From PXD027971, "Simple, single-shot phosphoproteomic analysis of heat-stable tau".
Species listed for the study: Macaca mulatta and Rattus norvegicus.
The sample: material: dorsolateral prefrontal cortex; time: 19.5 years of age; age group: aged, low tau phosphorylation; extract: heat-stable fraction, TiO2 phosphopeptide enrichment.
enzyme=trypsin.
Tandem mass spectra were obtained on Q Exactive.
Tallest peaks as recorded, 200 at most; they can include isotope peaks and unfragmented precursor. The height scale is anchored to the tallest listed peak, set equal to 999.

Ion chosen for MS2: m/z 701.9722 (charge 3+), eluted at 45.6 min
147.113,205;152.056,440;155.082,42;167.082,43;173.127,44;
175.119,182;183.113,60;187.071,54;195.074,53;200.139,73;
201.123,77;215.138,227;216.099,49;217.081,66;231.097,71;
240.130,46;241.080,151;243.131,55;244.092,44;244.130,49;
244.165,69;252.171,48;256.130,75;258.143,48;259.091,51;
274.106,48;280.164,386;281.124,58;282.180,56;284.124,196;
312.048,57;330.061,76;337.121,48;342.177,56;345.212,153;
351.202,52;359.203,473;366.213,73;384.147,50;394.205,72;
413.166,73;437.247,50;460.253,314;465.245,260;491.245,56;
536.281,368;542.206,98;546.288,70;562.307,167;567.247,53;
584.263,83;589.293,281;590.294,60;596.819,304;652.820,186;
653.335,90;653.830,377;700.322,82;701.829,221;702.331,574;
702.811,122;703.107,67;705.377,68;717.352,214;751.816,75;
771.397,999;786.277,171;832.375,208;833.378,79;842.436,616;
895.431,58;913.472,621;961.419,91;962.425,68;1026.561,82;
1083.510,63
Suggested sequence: LSEGSQPGEEEEDQETPSR [0.99]
Monoisotopic mass: 2102.8876 Da
Precursor error: +3.4 ppm
Intensity explained: 24%
Source protein: Apoptotic chromatin condensation inducer in the nucleus (ACIN1, A0A1D5QZ94)
Residues: 239-257
Species: Macaca mulatta
Neutral mass: 2102.895 Da
Order taken from the database: L1-S2, E3-Q6, P7-E11, P17-S18
Peak assignments: a2 173.127, y1 175.119, b2-18 183.113, b2 201.123, internal PGE 284.124, y3-17 342.177, y3 359.203, internal PGEE 413.166, y4 460.253, internal PGEEE 542.206, b6-18 584.263, y5 589.293, y5 13C 590.294, y6-17 700.322, y6 717.352, y13^2+ 751.816, y7 832.375, y7 13C 833.378, y8 961.419, y8 13C 962.425